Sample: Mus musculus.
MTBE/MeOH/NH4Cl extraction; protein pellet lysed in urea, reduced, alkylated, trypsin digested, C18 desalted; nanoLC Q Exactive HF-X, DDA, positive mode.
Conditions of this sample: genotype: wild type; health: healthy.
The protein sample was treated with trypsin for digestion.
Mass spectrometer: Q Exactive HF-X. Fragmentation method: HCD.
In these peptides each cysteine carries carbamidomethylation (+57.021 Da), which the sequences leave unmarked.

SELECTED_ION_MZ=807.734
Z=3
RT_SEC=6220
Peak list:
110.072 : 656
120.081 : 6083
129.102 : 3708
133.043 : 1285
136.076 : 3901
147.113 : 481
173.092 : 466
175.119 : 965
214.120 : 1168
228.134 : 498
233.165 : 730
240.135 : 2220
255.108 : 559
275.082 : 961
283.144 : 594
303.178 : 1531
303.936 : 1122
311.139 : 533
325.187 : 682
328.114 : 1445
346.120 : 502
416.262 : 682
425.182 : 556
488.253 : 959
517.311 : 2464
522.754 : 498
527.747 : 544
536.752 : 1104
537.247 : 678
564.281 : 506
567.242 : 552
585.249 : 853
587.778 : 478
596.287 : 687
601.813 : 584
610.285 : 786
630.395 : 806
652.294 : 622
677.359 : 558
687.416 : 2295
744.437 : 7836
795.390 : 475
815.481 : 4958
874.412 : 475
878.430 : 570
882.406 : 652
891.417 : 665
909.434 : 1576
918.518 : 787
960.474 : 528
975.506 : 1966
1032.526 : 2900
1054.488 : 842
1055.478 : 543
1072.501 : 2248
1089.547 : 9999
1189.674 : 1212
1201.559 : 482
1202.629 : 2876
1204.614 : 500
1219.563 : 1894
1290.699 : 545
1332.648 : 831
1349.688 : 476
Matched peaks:
- 175.119: y1 +R
- 303.178: y3 +GA
- 416.262: y4 +L
- 517.311: y5 +T
- 630.395: y6 +L
- 687.416: y7 +G
- 744.437: y8 +G
- 815.481: y9 +A
- 975.506: y10 +C
- 488.253: y10^2
- 1032.526: y11 +G
- 1089.547: y12 +G
- 1202.629: y13 +I
- 1349.688: y14 +F
- 585.249: b5
- 795.390: b7 +PL
- 909.434: b8 +N
- 1072.501: b9 +Y
- 536.752: b9^2
- 1219.563: b10 +F
- 610.285: b10^2
- 1332.648: b11 +I
- 240.135: b2-H2O
- 567.242: b5-H2O
- 891.417: b8-H2O
- 1054.488: b9-H2O
- 1055.478: b9-NH3
- 527.747: b9-H2O^2
- 1201.559: b10-H2O
- 228.134: int LN
- 275.082: int GGC
- 283.144: int YF-CO
- 311.139: int YF
- 325.187: int PLN
- 328.114: int PDD
- 346.120: int GGCA
- 425.182: int NYF
- 652.294: int PDDPLN
- 120.081: imm F
- 133.043: imm C(cam)
- 136.076: imm Y
Proposed sequence: EKPDDPLNYFIGGCAGGLTLGAR
Estimated confidence: 99%
PTMs: only the fixed ones
Chemical formula: C106H165N29O34S
Backbone bonds with an ion: 16 of 22
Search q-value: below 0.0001
Source protein: NADH dehydrogenase [ubiquinone] 1 alpha subcomplex subunit 11 (Ndufa11, Q9D8B4)
Position in protein: 82-104
Measured neutral mass: 2420.180 Da
Residues the ladder does not order: E1-D5, P6-L7, G21-A22